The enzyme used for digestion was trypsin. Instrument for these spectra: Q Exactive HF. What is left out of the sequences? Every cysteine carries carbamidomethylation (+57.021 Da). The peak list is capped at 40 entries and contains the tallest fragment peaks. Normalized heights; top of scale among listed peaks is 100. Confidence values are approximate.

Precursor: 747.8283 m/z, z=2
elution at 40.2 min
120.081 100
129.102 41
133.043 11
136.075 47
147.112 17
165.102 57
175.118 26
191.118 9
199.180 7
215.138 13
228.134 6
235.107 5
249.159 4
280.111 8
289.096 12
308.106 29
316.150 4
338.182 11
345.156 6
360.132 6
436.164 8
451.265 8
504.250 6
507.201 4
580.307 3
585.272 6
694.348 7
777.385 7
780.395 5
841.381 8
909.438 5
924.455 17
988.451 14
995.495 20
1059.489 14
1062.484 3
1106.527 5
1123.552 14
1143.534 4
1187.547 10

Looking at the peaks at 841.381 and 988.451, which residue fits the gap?
The residue mass of phenylalanine (F) is 147.068, which matches the gap of 147.070.

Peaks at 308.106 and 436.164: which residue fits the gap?
The residue mass of glutamine (Q) is 128.059, which matches the gap of 128.058.

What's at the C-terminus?
Arginine (R).

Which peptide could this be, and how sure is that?
FCQAFM(ox)NELYR, 99%

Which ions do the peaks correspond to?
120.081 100 [F immonium]
129.102 41 [unassigned]
133.043 11 [C(cam) immonium]
136.075 47 [Y immonium]
147.112 17 [unassigned]
165.102 57 [unassigned]
175.118 26 [y_1]
191.118 9 [unassigned]
199.180 7 [unassigned]
215.138 13 [unassigned]
228.134 6 [unassigned]
235.107 5 [unassigned]
249.159 4 [unassigned]
280.111 8 [a_2]
289.096 12 [internal-CQ]
308.106 29 [b_2]
316.150 4 [unassigned]
338.182 11 [y_2]
345.156 6 [unassigned]
360.132 6 [internal-CQA]
436.164 8 [b_3]
451.265 8 [y_3]
504.250 6 [unassigned]
507.201 4 [b_4]
580.307 3 [y_4]
585.272 6 [y_9-H2O++]
694.348 7 [y_5]
777.385 7 [y_6-CH4SO]
780.395 5 [unassigned]
841.381 8 [y_6]
909.438 5 [unassigned]
924.455 17 [y_7-CH4SO]
988.451 14 [y_7]
995.495 20 [y_8-CH4SO]
1059.489 14 [y_8]
1062.484 3 [unassigned]
1106.527 5 [unassigned]
1123.552 14 [y_9-CH4SO]
1143.534 4 [unassigned]
1187.547 10 [y_9]

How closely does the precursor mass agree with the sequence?
The calculated value is m/z 747.8289, and the resulting error is -0.7 ppm.

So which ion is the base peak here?
m/z 120.081 corresponds to F immonium, i.e. the immonium ion of phenylalanine.

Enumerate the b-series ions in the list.
b2, b3 and b4.